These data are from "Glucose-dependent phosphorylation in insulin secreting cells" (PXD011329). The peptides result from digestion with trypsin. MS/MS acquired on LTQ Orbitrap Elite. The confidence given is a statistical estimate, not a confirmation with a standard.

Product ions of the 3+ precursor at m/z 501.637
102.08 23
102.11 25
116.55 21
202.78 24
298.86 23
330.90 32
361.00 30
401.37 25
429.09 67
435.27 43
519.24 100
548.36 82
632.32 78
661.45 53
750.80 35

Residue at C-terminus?
The residue is arginine (R).

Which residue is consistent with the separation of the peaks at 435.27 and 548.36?
Gap: 113.09 | Match: leucine or isoleucine (L/I) | Residue mass: 113.08

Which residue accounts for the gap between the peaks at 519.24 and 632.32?
They sit 113.08 apart, and that matches leucine or isoleucine (L/I) (residue mass 113.08).

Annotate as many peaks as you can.
* 519.24 = b2
* 548.36 = y4
* 632.32 = b3
* 661.45 = y5
* 435.27 = y3

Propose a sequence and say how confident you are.
[TMT6plex]-EC[Carbamidomethyl]LPLIIFLR
Estimated confidence: 99%

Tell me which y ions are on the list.
y3, y4 and y5.

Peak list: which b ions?
b2 and b3.